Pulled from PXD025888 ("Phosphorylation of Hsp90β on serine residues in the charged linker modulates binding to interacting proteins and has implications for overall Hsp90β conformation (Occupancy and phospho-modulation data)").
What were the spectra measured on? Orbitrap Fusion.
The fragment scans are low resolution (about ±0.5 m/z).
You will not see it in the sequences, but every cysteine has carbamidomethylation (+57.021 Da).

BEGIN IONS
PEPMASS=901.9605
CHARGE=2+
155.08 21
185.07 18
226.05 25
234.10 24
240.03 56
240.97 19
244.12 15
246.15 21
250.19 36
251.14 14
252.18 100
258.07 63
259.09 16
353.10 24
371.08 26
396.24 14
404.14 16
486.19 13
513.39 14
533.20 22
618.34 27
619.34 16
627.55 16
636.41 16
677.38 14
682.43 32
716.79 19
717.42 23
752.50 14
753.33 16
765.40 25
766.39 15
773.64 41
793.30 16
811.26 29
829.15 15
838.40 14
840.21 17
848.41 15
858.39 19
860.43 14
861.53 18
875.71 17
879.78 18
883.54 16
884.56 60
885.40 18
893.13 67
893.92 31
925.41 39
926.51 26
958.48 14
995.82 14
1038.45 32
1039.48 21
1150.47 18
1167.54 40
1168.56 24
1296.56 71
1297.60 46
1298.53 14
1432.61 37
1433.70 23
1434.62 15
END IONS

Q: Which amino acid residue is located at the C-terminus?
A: K = lysine.

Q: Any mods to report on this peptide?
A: Yes. Mods: a heavy SILAC label on K4 and a heavy SILAC label on K15.

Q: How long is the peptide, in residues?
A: It contains 15 residues.

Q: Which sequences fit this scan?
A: EQLK[Label:13C(6)15N(2)]EELNENQSTPK[Label:13C(6)15N(2)] (confidence 0.99)

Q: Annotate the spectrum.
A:
- 155.08: y1
- 252.18: y2
- 682.43: y6
- 811.26: y7
- 925.41: y8
- 1038.45: y9
- 1167.54: y10
- 1296.56: y11
- 1432.61: y12
- 773.64: y13^2
- 258.07: b2
- 371.08: b3
- 636.41: b5
- 765.40: b6
- 234.10: y2-H2O
- 793.30: y7-H2O
- 1150.47: y10-NH3
- 240.03: b2-H2O
- 618.34: b5-H2O
- 860.43: b7-H2O
- 861.53: b7-NH3
- 353.10: y3 or b3-H2O
- 716.79: y12^2 or b12-H2O^2
- 893.13: p-H2O^2
- 766.39: b6+i
- 926.51: y8+i
- 1039.48: y9+i
- 1168.56: y10+i
- 1297.60: y11+i
- 1433.70: y12+i

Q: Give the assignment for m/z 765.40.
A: The signal at m/z 765.40 corresponds to b6, namely the first 6 residues (EQLKEE), charge 1+.